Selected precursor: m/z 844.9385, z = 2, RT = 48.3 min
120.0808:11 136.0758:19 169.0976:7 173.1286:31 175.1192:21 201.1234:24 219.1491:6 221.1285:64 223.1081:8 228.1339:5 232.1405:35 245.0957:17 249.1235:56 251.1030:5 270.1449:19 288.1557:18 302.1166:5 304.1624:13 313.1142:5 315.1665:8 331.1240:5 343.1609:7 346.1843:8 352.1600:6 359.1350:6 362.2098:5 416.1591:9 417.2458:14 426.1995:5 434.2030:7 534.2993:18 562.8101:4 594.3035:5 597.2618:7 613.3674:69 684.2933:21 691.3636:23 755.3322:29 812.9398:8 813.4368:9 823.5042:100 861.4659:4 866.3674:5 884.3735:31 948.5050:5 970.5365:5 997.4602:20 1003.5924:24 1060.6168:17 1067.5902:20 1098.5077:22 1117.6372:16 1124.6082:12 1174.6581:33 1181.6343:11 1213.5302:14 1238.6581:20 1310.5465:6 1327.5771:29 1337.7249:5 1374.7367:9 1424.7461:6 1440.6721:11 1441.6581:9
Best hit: SLSYGGGPM[+15.9949]PLPVIER - firm, 99%
Formula: C75H121N19O23S | Theoretical neutral mass: 1687.8603 Da | Error: +1.2 ppm | Matched intensity: 51% | Backbone bonds with an ion: 12 of 15 | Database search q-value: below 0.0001 | Precursor neutral mass: 1687.862 Da
Annotated peaks:
136.08	imm. Y
173.13	a2+
175.12	y1+
201.12	b2+
270.14	b3-H2O+
288.16	b3+
302.12	int GPM[+15.9949]
304.16	y2+
417.25	y3+
534.30	y9++
562.81	y10++
613.37	y5+
812.94	precursor-CH4SO++
813.44	precursor-CH4SO++ iso1
823.50	y7+
866.37	b9+
970.54	y8+
1003.59	y9-CH4SO+
1060.62	y10-CH4SO+
1067.59	y9+
1117.64	y11-CH4SO+
1124.61	y10+
1174.66	y12-CH4SO+
1181.63	y11+
1238.66	y12+
1337.72	y13-CH4SO+
1424.75	y14-CH4SO+
Probably co-isolated: TFINDTLEASYSDGR/2 at m/z 844.89, with y2+ 232.14, b2+ 249.12, b3+ 362.21, y4+ 434.20, y5+ 597.26, y6+ 684.29, y7+ 755.33, y8+ 884.37, y9+ 997.46, y10+ 1098.51, y11+ 1213.53, y12+ 1327.58

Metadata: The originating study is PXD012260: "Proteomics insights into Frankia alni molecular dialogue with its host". Species sampled: Frankia alni ACN14a. Conditions of this sample: strain: ACN14a. Proteolysis: trypsin. What were the spectra measured on? Q Exactive.